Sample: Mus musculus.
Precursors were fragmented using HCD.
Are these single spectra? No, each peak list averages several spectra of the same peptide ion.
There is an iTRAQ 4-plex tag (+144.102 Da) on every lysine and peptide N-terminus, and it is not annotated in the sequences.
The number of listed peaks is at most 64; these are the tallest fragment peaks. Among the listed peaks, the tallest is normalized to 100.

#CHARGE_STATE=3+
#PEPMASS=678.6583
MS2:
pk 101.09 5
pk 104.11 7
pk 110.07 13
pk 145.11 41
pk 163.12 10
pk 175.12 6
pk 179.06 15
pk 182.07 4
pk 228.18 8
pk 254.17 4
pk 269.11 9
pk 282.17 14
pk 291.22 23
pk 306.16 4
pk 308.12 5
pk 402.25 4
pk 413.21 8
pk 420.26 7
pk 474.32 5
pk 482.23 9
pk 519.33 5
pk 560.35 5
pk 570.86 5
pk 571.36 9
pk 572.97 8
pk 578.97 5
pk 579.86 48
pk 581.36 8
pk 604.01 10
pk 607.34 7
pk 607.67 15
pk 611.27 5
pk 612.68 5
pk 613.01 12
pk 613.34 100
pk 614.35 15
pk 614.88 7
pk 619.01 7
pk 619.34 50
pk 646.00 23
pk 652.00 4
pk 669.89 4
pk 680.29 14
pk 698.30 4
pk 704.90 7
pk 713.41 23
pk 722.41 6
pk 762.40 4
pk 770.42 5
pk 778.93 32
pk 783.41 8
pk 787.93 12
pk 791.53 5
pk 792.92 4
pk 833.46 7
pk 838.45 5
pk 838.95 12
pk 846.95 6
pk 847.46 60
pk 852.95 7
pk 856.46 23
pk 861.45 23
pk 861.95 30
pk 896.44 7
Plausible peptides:
#1 HMS(ph)ES(ph)PNRKVEK (99%)
Monoisotopic mass: 2032.9532 Da
Explained intensity: 27%
Stretches of unproven order: S3-S5, P6-N7
Annotation:
mz,ion
579.86,y(7)^2
145.11,intact tag
291.22,y(1)
646.00,prec-H3PO4^3
282.17,b(1)
110.07,immonium H
482.23,b(3)-H3PO4
571.36,y(7)-NH3^2
413.21,b(2)
420.26,y(2)
474.32,y(5)^2
791.53,y(4)
611.27,b(4)-H3PO4
570.86,y(7)-H2O^2
519.33,y(3)
402.25,y(2)-H2O
762.40,y(10)-H3PO4^2
254.17,a(1)